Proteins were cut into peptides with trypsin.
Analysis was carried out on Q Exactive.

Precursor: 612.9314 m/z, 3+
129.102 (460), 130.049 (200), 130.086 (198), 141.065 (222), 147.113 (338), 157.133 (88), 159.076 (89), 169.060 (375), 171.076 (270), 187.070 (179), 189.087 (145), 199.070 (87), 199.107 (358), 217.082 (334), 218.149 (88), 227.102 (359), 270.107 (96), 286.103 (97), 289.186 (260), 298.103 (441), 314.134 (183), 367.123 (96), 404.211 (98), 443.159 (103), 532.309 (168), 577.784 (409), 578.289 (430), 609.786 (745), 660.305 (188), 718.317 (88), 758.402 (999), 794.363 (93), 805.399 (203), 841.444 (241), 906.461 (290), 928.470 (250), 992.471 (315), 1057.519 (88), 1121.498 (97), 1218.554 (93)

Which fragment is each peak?
129.102: y1-H2O, 130.086: y1-NH3, 147.113: y1, 159.076: a2, 169.060: b2-H2O, 187.070: b2, 189.087: internal-ES-CO, 199.070: internal-ES-H2O, 199.107: internal-TP, 217.082: internal-ES, 218.149: y2, 227.102: internal-PE, 289.186: y3, 298.103: b3-H2O, 314.134: internal-DTP, 404.211: y4, 532.309: y5, 577.784: y11-CH4SO(2+), 578.289: y11-CH4SO(2+) 13C, 609.786: y11(2+), 660.305: y12(2+), 758.402: y7, 928.470: y9-CH4SO, 992.471: y9, 1121.498: y10, 1218.554: y11

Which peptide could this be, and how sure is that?
EGESDTPESM(+15.99)PEKDAAK
Confidence: 0.99

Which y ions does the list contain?
y1, y2, y3, y4, y5, y7, y9, y10, y11 and y12.

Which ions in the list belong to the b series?
b2.

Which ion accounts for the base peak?
You are looking at y7 at m/z 758.402, which corresponds to the last 7 residues (PEKDAAK), charge 1+.